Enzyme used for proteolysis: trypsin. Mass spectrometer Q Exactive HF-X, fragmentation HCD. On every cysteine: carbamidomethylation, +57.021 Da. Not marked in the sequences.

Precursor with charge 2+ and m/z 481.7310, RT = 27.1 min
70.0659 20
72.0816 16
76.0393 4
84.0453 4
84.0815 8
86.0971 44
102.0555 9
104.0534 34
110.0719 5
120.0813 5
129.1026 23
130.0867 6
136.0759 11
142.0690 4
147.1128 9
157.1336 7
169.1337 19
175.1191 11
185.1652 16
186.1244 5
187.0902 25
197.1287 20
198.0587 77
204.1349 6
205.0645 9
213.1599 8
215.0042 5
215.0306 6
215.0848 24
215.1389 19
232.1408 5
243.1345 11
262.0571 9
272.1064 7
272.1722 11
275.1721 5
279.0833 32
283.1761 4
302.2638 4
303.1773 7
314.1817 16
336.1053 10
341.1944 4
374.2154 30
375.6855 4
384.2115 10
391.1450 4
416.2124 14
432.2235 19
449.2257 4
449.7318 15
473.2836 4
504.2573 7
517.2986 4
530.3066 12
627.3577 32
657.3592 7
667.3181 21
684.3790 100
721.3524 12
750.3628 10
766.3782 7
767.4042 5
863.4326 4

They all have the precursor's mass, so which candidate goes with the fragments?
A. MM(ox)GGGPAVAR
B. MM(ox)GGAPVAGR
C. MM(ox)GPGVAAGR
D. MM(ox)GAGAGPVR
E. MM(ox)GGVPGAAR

Best fit: C
Compare the matched b and y ions: 7 for A, 9 for B, 12 for C, 7 for D and 8 for E.

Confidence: 90%
Competing matches: M(ox)MGPGVAAGR | 5%
Marked peaks, taking the likeliest candidate: [(70.0659, "P immonium"), (72.0816, "V immonium"), (104.0534, "M immonium"), (175.1191, "y1"), (215.0848, "b2-CH4SO"), (232.1408, "y2"), (272.1064, "b3-CH4SO"), (279.0833, "b2"), (303.1773, "y3"), (314.1817, "y7²⁺"), (336.1053, "b3"), (374.2154, "y4"), (384.2115, "y9-CH4SO²⁺"), (416.2124, "y9²⁺"), (449.7318, "precursor-CH4SO²⁺"), (473.2836, "y5"), (530.3066, "y6"), (627.3577, "y7"), (684.3790, "y8")]